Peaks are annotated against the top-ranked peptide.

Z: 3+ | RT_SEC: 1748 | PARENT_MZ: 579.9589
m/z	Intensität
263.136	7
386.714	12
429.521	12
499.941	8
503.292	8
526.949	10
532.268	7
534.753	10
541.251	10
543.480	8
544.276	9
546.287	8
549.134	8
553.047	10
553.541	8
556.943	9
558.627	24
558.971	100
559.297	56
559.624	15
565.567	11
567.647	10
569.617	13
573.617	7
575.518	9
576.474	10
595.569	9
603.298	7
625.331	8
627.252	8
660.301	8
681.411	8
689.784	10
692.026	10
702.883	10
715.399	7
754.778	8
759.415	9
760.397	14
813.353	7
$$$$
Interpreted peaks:
mz,ion
558.627,p-CH4SO+++
702.883,y11++
760.397,y12++
Sequence: AM[+15.9949]DEKRFDEAIQLR (confidence 0.60)

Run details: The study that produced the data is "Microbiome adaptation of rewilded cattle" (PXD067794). The analysed material came from Bos taurus. The study examines the gut microbiome of a herd of rewilded cattle foraging on forest plants, grasses and seaweeds, using metagenomics, metaproteomics and plant DNA sequencing. Faecal samples from one collection period were analysed by metaproteomics to see which forages are digested and how microbial functions look. Experimental condition: material: feces; setting: rewilded free-ranging herd, forest and coastal foraging; extract: microbial cell protein, in-gel tryptic digest. Proteolysis was carried out with trypsin. The measurements were made on timsTOF Pro.